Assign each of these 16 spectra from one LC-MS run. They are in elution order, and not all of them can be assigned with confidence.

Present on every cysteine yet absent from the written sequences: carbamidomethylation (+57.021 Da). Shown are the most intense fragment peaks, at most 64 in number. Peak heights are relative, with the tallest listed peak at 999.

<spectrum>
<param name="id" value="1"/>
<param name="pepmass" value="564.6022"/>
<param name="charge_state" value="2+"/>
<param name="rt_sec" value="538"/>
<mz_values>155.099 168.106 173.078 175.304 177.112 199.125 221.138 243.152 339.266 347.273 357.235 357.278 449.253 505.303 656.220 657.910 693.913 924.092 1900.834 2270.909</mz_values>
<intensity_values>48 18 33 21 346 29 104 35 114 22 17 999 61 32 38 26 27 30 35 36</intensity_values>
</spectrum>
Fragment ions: nothing assigned
Matches: no reliable match

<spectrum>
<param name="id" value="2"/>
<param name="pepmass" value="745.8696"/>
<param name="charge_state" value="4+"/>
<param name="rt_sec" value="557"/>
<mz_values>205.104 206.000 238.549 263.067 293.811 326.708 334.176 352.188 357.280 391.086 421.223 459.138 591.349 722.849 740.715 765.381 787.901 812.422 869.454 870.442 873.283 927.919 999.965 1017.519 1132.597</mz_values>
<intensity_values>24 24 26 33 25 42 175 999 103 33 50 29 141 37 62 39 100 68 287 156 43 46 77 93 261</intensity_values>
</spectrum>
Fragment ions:
y5 591.349
y9 1017.519
y17^2 999.965
b7 812.422
b8 869.454
y7-H2O^2 421.223
Matches:
- ELRDALNGIM[Oxidation]DYLQESVGTHMPSIFK (possible)

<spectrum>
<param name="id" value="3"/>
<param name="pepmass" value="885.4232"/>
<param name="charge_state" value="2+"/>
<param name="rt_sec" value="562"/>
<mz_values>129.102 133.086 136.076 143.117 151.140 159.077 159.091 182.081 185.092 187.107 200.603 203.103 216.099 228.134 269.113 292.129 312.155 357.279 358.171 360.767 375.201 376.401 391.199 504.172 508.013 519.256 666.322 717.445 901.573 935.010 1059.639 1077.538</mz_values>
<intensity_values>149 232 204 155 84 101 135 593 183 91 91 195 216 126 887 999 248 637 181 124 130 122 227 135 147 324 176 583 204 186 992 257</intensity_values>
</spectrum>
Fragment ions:
y1 182.081
y2 269.113
b3 292.129
b4 391.199
b5 519.256
b6 666.322
b10-H2O 1077.538
int(AS) 159.077
int(TN) 216.099
int(VQ) 228.134
int(FVQ) 375.201
Imm-Y 136.076
Matches:
- SGFVQFLTNTFSTASY (probable)
Chemical formula: C82H116N18O26 | Monoisotopic mass: 1768.8308 Da | Mass error: +0.6 ppm | Intensity explained: 47% | Source protein: CagA protein (cagA, E0WHT6) | Residues whose order the peaks leave open: S1-F3, L7-A14

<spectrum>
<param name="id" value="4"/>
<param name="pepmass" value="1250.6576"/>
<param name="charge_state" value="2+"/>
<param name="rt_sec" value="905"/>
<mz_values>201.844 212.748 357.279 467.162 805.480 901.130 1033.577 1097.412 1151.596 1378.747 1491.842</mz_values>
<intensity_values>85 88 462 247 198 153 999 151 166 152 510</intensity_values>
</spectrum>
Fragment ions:
y7 805.480
y9 1033.577
y12 1378.747
y13 1491.842
Matches:
- TLTSSFESGVITLMPMPSFTLIK (possible)

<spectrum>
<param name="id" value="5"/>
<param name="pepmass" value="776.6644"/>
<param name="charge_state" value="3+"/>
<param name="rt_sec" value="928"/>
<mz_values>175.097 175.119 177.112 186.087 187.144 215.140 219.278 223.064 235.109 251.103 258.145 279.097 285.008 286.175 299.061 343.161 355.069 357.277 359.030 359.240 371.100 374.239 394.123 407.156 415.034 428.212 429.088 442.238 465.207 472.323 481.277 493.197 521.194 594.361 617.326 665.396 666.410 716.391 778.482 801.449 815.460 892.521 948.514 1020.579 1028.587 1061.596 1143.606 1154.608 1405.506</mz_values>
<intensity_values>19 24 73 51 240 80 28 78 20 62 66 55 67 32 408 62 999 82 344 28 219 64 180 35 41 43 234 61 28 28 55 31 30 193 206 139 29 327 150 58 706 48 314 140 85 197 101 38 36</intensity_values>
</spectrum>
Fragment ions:
y1 175.119
b2 215.140
b5^2 286.175
a2 187.144
Matches:
- TLEVKDCEYCSFKDMCSR (unlikely)
Probably co-isolated: APLAQIAINAGYDGGVVVNEVQK (3+, m/z 776.09): y3 374.239, b5 481.277, b6 594.361, y5 617.326, b7 665.396, y6 716.391, b8 778.482, y7 815.460, b9 892.521, b11 1020.579, y11 1143.606

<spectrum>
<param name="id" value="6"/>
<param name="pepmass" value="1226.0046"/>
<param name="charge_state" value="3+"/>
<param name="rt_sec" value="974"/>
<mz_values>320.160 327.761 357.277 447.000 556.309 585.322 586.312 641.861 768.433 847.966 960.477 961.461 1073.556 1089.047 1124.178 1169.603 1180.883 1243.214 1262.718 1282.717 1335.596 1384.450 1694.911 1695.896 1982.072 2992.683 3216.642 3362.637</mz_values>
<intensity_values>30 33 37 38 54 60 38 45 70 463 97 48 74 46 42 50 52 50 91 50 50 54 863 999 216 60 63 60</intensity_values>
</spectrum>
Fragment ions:
y9 960.477
y10 1073.556
y17 1694.911
y17^2 847.966
b5 556.309
b11^2 585.322
b12 1282.717
b12^2 641.861
b19 1982.072
y11-NH3 1169.603
b15-H2O^2 768.433
Matches:
- SIQNLKPSMVALITGLSEVPPAGSVLIGVENDSIAR (possible)

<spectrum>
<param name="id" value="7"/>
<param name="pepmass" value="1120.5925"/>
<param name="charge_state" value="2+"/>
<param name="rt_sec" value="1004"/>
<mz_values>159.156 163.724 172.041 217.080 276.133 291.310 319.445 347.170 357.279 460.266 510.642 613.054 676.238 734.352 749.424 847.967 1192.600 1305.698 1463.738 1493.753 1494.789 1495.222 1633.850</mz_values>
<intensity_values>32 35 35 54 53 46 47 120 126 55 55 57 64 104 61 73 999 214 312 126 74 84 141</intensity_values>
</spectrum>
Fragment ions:
y6 734.352
y10 1192.600
y11 1305.698
y13 1463.738
y15 1633.850
b3 347.170
int(FQ) 276.133
Matches:
- AFQFLGLSALPTFICNDVVK (probable)
Chemical formula: C105H162N24O28S | Monoisotopic mass: 2239.1711 Da | Mass error: -0.3 ppm | Intensity explained: 65% | Residues whose order the peaks leave open: A1-Q3, F4-L5, G6-L7, S8-A9, P11-I14, C15-K20

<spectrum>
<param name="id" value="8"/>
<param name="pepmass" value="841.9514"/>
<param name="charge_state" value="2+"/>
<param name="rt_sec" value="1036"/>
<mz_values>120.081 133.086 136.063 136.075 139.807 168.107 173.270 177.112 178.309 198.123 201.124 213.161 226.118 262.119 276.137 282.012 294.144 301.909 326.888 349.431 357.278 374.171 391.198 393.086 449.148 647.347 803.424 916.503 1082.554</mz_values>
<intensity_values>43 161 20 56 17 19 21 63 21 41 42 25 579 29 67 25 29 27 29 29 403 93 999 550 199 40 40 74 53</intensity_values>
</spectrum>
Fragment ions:
y2 294.144
y3 391.198
b2 213.161
b9 1082.554
y2-H2O 276.137
y3-NH3 374.171
Imm-F 120.081
Imm-Y 136.075
Matches:
- IVFNFAYQVPLPQF (probable)
Chemical formula: C85H119N17O19 | Monoisotopic mass: 1681.8868 Da | Mass error: +0.9 ppm | Intensity explained: 36% | Residues whose order the peaks leave open: I1-V2, F3-V9, P10-L11, Q13-F14

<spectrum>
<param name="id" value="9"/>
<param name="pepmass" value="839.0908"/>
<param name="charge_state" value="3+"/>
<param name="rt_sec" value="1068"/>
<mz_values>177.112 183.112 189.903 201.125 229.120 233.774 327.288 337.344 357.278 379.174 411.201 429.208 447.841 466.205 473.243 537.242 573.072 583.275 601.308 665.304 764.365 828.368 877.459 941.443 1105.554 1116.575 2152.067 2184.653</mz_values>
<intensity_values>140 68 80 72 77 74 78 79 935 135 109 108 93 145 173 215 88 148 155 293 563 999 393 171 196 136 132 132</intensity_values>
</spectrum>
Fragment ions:
y3 379.174
y4 466.205
y5 537.242
y6 665.304
y7 828.368
y8 941.443
y16^2 877.459
b12 1116.575
y5-CH4SO 473.243
y7-CH4SO 764.365
y21-H2O^2 1105.554
Matches:
- VSTATSSQGLALMVEVLYQASGM[Oxidation]R (probable)
Chemical formula: C106H179N29O37S2 | Monoisotopic mass: 2514.2458 Da | Mass error: +1.9 ppm | Intensity explained: 57% | Residues whose order the peaks leave open: V1-Q8, G9-L12, M13-V16, G22-R24

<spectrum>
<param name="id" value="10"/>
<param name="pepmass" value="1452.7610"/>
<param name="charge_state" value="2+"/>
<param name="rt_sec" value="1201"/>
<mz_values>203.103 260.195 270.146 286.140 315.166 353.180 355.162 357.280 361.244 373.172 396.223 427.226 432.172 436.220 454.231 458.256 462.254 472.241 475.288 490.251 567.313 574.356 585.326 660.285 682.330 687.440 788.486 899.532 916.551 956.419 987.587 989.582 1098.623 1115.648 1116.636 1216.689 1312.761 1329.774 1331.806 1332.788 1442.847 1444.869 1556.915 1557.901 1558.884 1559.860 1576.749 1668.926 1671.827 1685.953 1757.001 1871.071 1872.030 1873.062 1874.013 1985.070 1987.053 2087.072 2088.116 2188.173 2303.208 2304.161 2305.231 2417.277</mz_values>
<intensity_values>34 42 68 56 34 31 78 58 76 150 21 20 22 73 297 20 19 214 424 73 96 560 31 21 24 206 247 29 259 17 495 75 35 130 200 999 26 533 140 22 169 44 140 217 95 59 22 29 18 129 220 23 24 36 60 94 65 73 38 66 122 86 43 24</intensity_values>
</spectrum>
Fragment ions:
y2 260.195
y3 361.244
y4 475.288
y5 574.356
y6 687.440
y7 788.486
y8 916.551
y9 987.587
y10 1115.648
y11 1216.689
y12 1329.774
y13 1442.847
y14 1556.915
y18 1985.070
b2 203.103
b5 490.251
y4-NH3 458.256
y10-NH3 1098.623
y12-NH3 1312.761
b3-H2O 286.140
b4-H2O 373.172
b5-H2O 472.241
b6-H2O 585.326
b16-NH3 1671.827
a5 462.254
int(VNT) 315.166
int(DTTN) 432.172
Matches:
- TTTSVIDTTNDAQNLLTQAQTIVNTLK (confident)
Chemical formula: C122H210N34O47 | Monoisotopic mass: 2903.5088 Da | Mass error: -0.5 ppm | Intensity explained: 65% | Residues whose order the peaks leave open: T3-V5, I6-T9, N10-Q13, L26-K27

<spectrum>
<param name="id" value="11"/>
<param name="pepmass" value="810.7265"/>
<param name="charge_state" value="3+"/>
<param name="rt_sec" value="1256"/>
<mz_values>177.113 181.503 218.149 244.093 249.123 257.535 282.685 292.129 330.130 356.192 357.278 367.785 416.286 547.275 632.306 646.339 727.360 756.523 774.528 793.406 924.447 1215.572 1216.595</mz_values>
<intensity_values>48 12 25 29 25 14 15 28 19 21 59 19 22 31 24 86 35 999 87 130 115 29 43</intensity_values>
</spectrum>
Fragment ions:
y2 218.149
y5 547.275
y6 646.339
y7 793.406
y8 924.447
y10 1215.572
b5 632.306
a2 249.123
int(VDD) 330.130
int(LQN) 356.192
Matches:
- EFLQNLVNEQYQMFVDDVAK (probable)
Chemical formula: C109H164N26O35S | Monoisotopic mass: 2429.1573 Da | Mass error: +0.1 ppm | Intensity explained: 26% | Residues whose order the peaks leave open: E1-N5, L6-Q10, Y11-Q12, D16-V18, A19-K20

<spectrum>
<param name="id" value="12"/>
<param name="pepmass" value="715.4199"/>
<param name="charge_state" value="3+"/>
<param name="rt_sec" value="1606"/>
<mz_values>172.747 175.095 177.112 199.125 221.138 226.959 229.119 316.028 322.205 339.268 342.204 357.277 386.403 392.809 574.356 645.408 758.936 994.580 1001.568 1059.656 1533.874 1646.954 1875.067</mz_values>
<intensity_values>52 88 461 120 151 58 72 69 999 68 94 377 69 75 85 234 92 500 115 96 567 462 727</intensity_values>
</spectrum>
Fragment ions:
y6 645.408
y9 1001.568
y14 1533.874
y15 1646.954
y17 1875.067
y18^2 994.580
int(LD) 229.119
int(LDL) 342.204
Matches:
- GVLDLLSFGLKNELASLAKR (probable)
Chemical formula: C97H166N26O28 | Monoisotopic mass: 2143.2365 Da | Mass error: +0.6 ppm | Intensity explained: 49% | Residues whose order the peaks leave open: G1-V2, D4-L5, S7-K11, N12-L14, A15-R20

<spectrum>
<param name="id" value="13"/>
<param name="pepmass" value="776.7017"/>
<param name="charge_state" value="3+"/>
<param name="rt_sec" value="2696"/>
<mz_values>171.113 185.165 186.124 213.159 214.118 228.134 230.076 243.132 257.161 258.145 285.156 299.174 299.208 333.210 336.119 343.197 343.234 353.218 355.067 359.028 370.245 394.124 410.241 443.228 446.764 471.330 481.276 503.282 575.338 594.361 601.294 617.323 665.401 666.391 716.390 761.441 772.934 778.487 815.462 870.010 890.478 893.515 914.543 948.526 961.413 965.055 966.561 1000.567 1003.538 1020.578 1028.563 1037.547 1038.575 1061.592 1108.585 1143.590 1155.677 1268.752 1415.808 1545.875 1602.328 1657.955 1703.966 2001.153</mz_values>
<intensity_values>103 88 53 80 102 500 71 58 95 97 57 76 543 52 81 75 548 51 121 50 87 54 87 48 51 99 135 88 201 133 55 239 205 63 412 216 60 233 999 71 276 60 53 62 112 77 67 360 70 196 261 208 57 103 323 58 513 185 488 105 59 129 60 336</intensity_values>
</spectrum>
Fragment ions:
y3 333.210
y5 575.338
y7 761.441
y8 890.478
y9 1037.547
y10 1108.585
b2 213.159
b6 601.294
b9 961.413
a2 185.165
Matches:
- VLADMAMNDMQAFESVLESVK (probable)
Chemical formula: C99H162N24O34S3 | Monoisotopic mass: 2327.0847 Da | Mass error: -0.6 ppm | Intensity explained: 15% | Source protein: Large ribosomal subunit protein bL20 (rplT, A0A0L0Q7E5) | Residues whose order the peaks leave open: V1-L2, A3-A6, M7-D9, M10-Q11, S15-V16, L17-E18, S19-K21
Probably co-isolated: APLAQIAINAGYDGGVVVNEVQK (3+, m/z 776.09): b4 353.218, b5 481.276, y4 503.282, b6 594.361, y5 617.323, b7 665.401, y6 716.390, y7 815.462, b11 1020.578, y10 1028.563, y11 1143.590

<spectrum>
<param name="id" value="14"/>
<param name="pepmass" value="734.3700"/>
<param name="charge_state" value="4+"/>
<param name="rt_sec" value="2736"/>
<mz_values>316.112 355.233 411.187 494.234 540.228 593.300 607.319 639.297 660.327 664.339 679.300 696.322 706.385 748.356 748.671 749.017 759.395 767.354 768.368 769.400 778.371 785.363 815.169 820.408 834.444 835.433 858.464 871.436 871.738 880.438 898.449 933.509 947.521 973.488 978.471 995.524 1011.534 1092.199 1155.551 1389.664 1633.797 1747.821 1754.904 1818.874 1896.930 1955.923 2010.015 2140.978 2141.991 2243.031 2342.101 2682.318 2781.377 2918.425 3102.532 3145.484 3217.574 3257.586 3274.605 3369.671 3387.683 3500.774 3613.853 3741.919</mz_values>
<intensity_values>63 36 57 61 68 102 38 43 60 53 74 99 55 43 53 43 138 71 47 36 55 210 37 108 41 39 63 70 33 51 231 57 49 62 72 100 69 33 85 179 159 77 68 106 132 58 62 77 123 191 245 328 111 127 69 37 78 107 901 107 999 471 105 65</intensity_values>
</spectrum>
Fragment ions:
y7 679.300
y8 778.371
b17 1896.930
b18 2010.015
b14-H2O^2 759.395
Matches:
- IDKPAAEPDRVVDEVFDLFVAMGASDK (possible)

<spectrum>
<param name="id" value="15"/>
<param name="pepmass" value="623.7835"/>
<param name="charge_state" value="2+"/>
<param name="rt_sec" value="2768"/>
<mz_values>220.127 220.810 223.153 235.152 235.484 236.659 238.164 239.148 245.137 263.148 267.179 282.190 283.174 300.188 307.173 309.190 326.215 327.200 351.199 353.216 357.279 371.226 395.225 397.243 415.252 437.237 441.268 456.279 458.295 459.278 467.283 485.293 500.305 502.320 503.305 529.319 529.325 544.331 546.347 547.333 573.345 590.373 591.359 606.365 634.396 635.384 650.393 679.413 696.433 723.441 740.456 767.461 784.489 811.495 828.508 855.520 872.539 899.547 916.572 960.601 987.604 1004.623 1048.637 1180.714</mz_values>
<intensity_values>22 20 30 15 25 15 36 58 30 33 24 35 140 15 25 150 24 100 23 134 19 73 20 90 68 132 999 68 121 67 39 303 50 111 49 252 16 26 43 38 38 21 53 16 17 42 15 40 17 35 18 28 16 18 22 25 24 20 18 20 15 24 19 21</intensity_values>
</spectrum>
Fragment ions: nothing assigned
Matches: unidentified

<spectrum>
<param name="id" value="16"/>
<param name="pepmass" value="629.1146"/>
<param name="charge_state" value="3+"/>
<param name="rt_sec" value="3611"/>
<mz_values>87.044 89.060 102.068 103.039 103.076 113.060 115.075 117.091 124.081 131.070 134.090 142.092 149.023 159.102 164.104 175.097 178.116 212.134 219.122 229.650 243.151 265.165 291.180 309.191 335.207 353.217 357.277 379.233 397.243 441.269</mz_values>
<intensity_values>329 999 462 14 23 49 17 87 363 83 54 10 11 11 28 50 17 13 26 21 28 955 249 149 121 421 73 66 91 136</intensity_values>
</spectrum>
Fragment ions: nothing assigned
Matches: unidentified

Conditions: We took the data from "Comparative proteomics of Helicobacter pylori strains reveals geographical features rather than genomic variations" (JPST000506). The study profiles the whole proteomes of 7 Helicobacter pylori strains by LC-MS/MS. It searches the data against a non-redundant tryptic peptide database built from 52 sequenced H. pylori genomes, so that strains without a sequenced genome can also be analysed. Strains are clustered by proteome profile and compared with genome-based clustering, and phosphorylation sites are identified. Bacterial cell lysates digested with trypsin, with phosphopeptide analysis; LC-MS/MS on Q Exactive and TripleTOF 5600 instruments. Recorded for this sample: organism: Helicobacter pylori. The proteins underwent trypsin digestion.